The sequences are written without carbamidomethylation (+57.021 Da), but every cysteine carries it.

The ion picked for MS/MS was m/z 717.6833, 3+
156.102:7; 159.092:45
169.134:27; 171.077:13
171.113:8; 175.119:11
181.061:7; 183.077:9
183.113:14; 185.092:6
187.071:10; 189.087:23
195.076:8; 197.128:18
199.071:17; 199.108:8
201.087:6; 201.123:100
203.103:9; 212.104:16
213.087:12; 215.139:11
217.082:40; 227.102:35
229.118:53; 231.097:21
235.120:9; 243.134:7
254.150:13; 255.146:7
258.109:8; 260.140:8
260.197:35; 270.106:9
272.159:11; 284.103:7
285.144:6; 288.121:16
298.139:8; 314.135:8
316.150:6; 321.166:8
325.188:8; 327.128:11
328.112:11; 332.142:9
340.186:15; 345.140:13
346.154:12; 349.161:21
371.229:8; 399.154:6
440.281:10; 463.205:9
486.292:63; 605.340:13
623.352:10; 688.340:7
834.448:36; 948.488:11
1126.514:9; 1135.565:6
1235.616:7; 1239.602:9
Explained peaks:
  159.092 immonium W
  201.123 a2
  229.118 b2
  254.150 int(GLT-H2O)
  258.109 int(EAG)
  260.197 y2
  272.159 int(GLT)
  288.121 int(SEA)
  298.139 b3-H2O
  314.135 int(TET-H2O)
  316.150 b3
  332.142 int(TET)
  340.186 int(PEL)
  345.140 int(SEAG)
  349.161 int(PNH)
  371.229 y3-H2O
  463.205 int(NPNH)
  486.292 y4
  605.340 y5-H2O
  623.352 y5
  688.340 int(PNHPEL)
  834.448 y7
  948.488 y8
  1235.616 y10
Proposed peptide: VESEAGLTETWNPNHPELK - very likely, 90%
Modifications: none
Molecular formula: C94H143N25O33
Error: +0.0 ppm
Bonds covered: 8 of 18
Precursor neutral mass: 2150.028 Da
Residues whose order the peaks leave open: V1-E2, E4-E9, T10-W11, P13-N14, P16-E17, L18-K19

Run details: Protease used: trypsin. The method of fragmentation was HCD.